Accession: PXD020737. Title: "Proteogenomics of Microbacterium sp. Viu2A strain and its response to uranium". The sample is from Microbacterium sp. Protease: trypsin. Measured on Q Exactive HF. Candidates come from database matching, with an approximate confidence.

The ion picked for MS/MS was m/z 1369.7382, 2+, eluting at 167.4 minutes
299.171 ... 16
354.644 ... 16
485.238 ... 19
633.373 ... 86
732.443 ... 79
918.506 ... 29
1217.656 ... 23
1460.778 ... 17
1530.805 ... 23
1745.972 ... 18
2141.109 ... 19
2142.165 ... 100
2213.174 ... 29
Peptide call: IDAAGVAPLADTLAEIDAIADVPTFLR - 0.60
Assigned peaks:
- 633.373: y5+
- 732.443: y6+
- 918.506: y8+
- 1217.656: y11+
- 1530.805: y14+
- 299.171: internal AAGV